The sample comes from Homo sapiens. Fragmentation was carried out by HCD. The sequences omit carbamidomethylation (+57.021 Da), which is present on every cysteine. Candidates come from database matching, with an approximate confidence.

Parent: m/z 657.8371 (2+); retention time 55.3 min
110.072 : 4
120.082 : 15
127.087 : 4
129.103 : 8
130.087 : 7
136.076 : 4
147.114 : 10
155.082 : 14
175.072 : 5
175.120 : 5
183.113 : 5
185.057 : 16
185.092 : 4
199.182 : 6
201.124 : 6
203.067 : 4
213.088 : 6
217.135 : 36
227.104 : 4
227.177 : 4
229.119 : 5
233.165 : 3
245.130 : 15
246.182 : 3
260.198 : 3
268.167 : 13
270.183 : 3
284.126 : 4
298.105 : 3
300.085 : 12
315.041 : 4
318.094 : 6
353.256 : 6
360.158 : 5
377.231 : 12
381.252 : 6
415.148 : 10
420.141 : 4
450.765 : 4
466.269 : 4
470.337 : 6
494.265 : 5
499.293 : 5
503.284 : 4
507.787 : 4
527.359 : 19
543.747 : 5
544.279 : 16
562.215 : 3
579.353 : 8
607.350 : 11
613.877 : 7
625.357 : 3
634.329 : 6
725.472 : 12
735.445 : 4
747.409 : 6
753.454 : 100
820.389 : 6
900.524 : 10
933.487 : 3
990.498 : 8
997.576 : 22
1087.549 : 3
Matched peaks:
| m/z | ion |
|---|---|
| 147.114 | y1 +K |
| 260.198 | y2 +L |
| 470.337 | y4 +PL |
| 527.359 | y5 +G |
| 753.454 | y7 +PE |
| 377.231 | y7^2 |
| 900.524 | y8 +F |
| 450.765 | y8^2 |
| 997.576 | y9 +P |
| 499.293 | y9^2 |
| 203.067 | b2 +DS |
| 318.094 | b3 +D |
| 415.148 | b4 +P |
| 562.215 | b5 +F |
| 129.103 | y1-18 |
| 130.087 | y1-17 |
| 735.445 | y7-18 |
| 185.057 | b2-18 |
| 300.085 | b3-18 |
| 175.072 | a2 |
| 127.087 | internal-GP-28 |
| 155.082 | internal-GP |
| 185.092 | internal-DP-28 |
| 199.182 | internal-LL-28 |
| 213.088 | internal-DP |
| 217.135 | internal-PF-28 |
| 227.104 | internal-PE |
| 227.177 | internal-LL |
| 245.130 | internal-PF |
| 268.167 | internal-GPL |
| 284.126 | internal-PEG |
| 360.158 | internal-DPF |
| 381.252 | internal-GPLL |
| 494.265 | internal-PEGPL |
| 607.350 | internal-PEGPLL |
| 120.082 | immonium F |
ID: DSDPFPEGPLLK [near certain, 99%]
Molecular formula: C60H91N13O20; Monoisotopic mass: 1313.6503 Da; Precursor mass error: +7.1 ppm; Intensity explained: 74%; Measured neutral mass: 1313.660 Da